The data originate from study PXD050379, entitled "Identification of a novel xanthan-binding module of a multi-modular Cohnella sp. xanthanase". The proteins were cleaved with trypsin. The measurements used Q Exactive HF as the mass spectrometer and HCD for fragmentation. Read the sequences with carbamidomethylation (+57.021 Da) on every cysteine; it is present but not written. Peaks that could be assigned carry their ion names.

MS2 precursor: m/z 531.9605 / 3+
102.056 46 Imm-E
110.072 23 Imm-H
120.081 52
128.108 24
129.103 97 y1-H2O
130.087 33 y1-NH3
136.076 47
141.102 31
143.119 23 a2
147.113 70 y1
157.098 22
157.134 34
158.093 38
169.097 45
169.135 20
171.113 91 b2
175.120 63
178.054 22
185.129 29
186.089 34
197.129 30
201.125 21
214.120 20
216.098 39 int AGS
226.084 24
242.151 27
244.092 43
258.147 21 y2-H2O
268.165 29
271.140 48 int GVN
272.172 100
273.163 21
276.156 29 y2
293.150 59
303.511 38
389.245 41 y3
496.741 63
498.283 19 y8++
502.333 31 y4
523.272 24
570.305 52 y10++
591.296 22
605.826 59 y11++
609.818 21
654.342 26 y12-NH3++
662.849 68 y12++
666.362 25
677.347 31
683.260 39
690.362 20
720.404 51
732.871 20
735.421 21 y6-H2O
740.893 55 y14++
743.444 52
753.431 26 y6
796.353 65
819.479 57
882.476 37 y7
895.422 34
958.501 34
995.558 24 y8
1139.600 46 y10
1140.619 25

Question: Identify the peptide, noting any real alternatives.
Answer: IGVNAGSLENHLLEK, very strong